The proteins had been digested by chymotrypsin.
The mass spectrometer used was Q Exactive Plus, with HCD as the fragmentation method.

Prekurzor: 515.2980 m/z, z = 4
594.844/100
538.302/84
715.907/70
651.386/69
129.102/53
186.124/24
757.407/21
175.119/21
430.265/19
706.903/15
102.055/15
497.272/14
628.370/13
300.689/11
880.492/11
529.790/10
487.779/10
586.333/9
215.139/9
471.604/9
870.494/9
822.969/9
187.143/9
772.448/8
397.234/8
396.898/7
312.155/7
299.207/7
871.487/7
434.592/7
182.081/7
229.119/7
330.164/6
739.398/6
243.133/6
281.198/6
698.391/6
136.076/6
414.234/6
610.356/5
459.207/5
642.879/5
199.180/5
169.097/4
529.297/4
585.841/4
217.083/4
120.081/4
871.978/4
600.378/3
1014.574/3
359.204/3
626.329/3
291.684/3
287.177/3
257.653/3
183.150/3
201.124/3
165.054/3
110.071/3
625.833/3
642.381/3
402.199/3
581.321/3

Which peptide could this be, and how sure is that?
GKIDTIEIITDRQSGKKR, confident, 99%

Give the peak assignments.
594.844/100 y10(2+)
538.302/84 y9(2+)
715.907/70 y12(2+)
651.386/69 y11(2+)
129.102/53 ?
186.124/24 b2
757.407/21 b7
175.119/21 y1
430.265/19 y7(2+)
706.903/15 y12-18(2+)
102.055/15 immonium E
497.272/14 b5-18
628.370/13 b6
300.689/11 ?
880.492/11 y15(2+)
529.790/10 y9-17(2+)
487.779/10 y8(2+)
586.333/9 y10-17(2+)
215.139/9 int. TI
471.604/9 ?
870.494/9 b8
822.969/9 y14(2+)
187.143/9 int. TI-28
772.448/8 y13(2+)
397.234/8 y10(3+) M+1
396.898/7 y10(3+)
312.155/7 int. IDT-18
299.207/7 b3
871.487/7 y15-18(2+)
434.592/7 y11(3+)
182.081/7 ?
229.119/7 int. ID
330.164/6 int. IDT
739.398/6 b7-18
243.133/6 int. IE
281.198/6 b3-18
698.391/6 ?
136.076/6 ?
414.234/6 b4
610.356/5 b6-18
459.207/5 int. DTIE
642.879/5 y11-17(2+)
199.180/5 ?
169.097/4 b2-17
529.297/4 y9-18(2+)
585.841/4 y10-18(2+)
217.083/4 int. DT
120.081/4 ?
871.978/4 y15-17(2+)
600.378/3 ?
1014.574/3 ?
359.204/3 y9(3+)
626.329/3 ?
291.684/3 ?
287.177/3 y7(3+)
257.653/3 ?
183.150/3 ?
201.124/3 int. ID-28
165.054/3 ?
110.071/3 ?
625.833/3 ?
642.381/3 y11-18(2+)
402.199/3 ?
581.321/3 ?